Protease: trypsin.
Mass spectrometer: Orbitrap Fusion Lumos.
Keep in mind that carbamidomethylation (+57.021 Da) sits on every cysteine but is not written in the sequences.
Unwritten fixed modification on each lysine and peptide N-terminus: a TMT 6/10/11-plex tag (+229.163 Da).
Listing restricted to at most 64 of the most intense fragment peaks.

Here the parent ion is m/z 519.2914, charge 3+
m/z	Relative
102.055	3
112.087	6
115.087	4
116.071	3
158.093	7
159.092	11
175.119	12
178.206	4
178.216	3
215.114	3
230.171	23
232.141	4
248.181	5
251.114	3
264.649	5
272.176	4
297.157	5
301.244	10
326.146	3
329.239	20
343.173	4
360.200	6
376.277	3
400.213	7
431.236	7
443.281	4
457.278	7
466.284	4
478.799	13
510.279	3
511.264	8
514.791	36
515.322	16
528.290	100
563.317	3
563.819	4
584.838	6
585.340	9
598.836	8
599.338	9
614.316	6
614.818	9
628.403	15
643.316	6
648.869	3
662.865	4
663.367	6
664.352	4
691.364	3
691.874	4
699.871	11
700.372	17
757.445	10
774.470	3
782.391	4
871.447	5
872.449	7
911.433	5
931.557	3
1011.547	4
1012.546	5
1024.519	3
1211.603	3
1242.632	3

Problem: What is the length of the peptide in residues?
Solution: Number of residues: 11.

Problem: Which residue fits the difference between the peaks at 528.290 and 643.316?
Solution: Taking the difference yields 115.026, in agreement with aspartate (D), residue mass 115.027.

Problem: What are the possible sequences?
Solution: VWIERDPAQGR 99%

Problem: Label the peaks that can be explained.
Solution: y1 at 175.12 | y2 at 232.14 | y3 at 360.20 | y4 at 431.24 | y5 at 528.29 | y5^2+ at 264.65 | y6 at 643.32 | y7^2+ at 400.21 | y10^2+ at 614.32 | b1 at 329.24 | b2 at 515.32 | b3 at 628.40 | b4 at 757.45 | b5^2+ at 457.28 | b6^2+ at 514.79 | b7^2+ at 563.32 | b8^2+ at 598.84 | b9^2+ at 662.87 | y1-17 at 158.09 | y2-17 at 215.11 | y3-17 at 343.17 | y5-17 at 511.26 | y7-17 at 782.39 | y8-17 at 911.43 | y9-17 at 1024.52 | b6-17 at 1011.55 | a1 at 301.24 | internal PAQ at 297.16 | immonium E at 102.06 | immonium R-17 at 112.09 | immonium W at 159.09 | cleaved tag at 230.17 | b7^2+ M+1 at 563.82 | b8^2+ M+1 at 599.34 | b9^2+ M+1 at 663.37 | b6-17 M+1 at 1012.55